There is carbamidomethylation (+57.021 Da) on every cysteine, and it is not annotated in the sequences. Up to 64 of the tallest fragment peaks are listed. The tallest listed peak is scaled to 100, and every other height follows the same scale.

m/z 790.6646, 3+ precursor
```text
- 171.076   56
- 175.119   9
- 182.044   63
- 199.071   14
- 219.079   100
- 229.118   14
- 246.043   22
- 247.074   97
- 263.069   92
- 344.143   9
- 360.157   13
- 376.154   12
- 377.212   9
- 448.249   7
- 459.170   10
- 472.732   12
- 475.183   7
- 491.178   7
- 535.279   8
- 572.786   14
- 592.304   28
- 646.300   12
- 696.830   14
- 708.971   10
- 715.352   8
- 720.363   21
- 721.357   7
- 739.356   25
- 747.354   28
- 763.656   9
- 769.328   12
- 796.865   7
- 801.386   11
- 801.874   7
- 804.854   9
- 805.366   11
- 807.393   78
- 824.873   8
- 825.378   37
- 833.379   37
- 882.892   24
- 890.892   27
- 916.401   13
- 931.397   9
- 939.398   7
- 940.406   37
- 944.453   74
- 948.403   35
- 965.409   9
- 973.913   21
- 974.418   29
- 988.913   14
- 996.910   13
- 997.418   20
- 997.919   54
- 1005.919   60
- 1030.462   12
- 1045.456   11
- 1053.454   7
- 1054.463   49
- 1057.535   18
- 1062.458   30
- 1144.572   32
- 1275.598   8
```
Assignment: DM[Oxidation]LDDDGDTTMSLHSQGSATTR
Reliability: 65%
Also possible: DMLDDDGDTTM[Oxidation]SLHSQGSATTR (confidence 35%)
Peak assignments (top candidate):
175.119	y1
199.071	b2-CH4SO
219.079	int(MS)
229.118	int(LD)
263.069	b2
344.143	int(LDD)
376.154	b3
377.212	y3
448.249	y4
459.170	int(LDDD)
472.732	y9++
491.178	b4
535.279	y5
572.786	y11++
592.304	y6
720.363	y7
739.356	y14++
769.328	precursor-CH4SO+++
796.865	y15++
807.393	y8
825.378	y16++
882.892	y17++
931.397	y18-H2O++
940.406	y18++
944.453	y9
988.913	y19-H2O++
997.919	y19++
1045.456	y20-H2O++
1054.463	y20++
1057.535	y10
1144.572	y11
1275.598	y12

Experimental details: Organism(s): Homo sapiens. Proteolysis: trypsin. Ions fragmented via HCD.